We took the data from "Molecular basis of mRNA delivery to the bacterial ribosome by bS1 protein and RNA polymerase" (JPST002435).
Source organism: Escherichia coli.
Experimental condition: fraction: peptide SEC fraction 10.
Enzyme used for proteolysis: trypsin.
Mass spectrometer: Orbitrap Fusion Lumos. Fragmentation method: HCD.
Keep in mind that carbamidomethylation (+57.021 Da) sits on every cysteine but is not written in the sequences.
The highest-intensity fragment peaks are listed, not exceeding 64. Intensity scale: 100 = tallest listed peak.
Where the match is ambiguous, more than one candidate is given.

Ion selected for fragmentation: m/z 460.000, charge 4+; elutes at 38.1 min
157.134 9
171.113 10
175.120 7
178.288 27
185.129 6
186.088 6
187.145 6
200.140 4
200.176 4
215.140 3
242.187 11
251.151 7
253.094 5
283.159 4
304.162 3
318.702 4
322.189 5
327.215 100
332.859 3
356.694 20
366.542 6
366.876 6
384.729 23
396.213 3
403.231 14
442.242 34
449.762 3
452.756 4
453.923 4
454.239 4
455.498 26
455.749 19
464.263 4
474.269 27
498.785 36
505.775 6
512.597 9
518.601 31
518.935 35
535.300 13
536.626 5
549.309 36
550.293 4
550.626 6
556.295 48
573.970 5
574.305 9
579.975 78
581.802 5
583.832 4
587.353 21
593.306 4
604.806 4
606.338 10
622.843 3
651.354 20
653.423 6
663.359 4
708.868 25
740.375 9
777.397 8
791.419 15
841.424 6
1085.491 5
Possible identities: {"VAIHDGFTLDDPKRPR": 0.99}
PTMs: none
Elemental formula: C81H129N25O24
Monoisotopic mass: 1835.9642 Da
Bond coverage: 12 of 15
Organism: Escherichia coli
Neutral mass: 1835.971 Da
Order not fixed by the main ion series: P12-P15
Peak annotations: int(AI-CO) at 157.134; b2 at 171.113; y1 at 175.120; int(AI) at 185.129; int(TL-CO) at 187.145; int(TL) at 215.140; int(IH) at 251.151; int(HD) at 253.094; y5-NH3^2 at 318.702; int(AIH) at 322.189; y5^2 at 327.215; y8^3 at 332.859; y9^3 at 366.542; y9^3 13C at 366.876; y6^2 at 384.729; y7^2 at 442.242; p-H2O^4 at 455.498; p-H2O^4 13C at 455.749; y8^2 at 498.785; y13^3 at 518.601; y13^3 13C at 518.935; y9^2 at 549.309; y14^3 at 556.295; y15^3 at 579.975; b6 at 593.306; y10^2 at 622.843; y11^2 at 651.354; y5 at 653.423; y12^2 at 708.868; b7 at 740.375; y13^2 at 777.397; b8 at 841.424